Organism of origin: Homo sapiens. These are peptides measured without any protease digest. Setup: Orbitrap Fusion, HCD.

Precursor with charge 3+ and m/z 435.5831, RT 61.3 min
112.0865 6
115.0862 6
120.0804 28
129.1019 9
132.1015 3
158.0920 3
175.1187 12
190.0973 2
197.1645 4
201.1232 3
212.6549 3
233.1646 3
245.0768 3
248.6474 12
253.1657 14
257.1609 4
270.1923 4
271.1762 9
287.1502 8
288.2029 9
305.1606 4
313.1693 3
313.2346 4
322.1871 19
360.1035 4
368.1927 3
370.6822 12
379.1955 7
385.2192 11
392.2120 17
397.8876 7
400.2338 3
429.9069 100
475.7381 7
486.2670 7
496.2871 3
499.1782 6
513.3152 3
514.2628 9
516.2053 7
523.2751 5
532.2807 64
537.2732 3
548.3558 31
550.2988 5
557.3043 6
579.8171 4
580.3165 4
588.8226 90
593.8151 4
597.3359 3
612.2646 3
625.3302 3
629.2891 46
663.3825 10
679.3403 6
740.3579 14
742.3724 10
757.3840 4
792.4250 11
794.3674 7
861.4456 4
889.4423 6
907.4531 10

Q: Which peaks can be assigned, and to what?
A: imm(R-NH3) = 112.0865 | imm(F) = 120.0804 | y(1) = 132.1015 | int. DE = 245.0768 | b(4)-NH3²⁺ = 248.6474 | b(4)²⁺ = 257.1609 | y(2)-H2O = 270.1923 | y(2)-NH3 = 271.1762 | y(2) = 288.2029 | b(5)-NH3²⁺ = 313.1693 | int. DED = 360.1035 | b(6)-NH3²⁺ = 370.6822 | b(6)²⁺ = 379.1955 | int. LRD = 385.2192 | parent-NH3³⁺ = 429.9069 | b(4)-NH3 = 496.2871 | b(4) = 513.3152 | int. LRDE = 514.2628 | int. RDED = 516.2053 | y(8)-H2O²⁺ = 523.2751 | y(8)²⁺ = 532.2807 | y(4) = 548.3558 | y(9)-H2O²⁺ = 579.8171 | y(9)-H2O²⁺ iso1 = 580.3165 | y(9)²⁺ = 588.8226 | b(5)-NH3 = 625.3302 | y(5) = 663.3825 | b(6)-NH3 = 740.3579 | b(6) = 757.3840 | y(6) = 792.4250 | y(7)-H2O = 889.4423 | y(7) = 907.4531

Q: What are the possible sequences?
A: KLRDEDLFRL [confident, 99%]

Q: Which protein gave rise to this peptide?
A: Testis-expressed protein 30 (TEX30, Q5JUR7), residues 142 to 151.

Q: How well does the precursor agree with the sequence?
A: Theory gives m/z 435.5822; the error is then +2.0 ppm.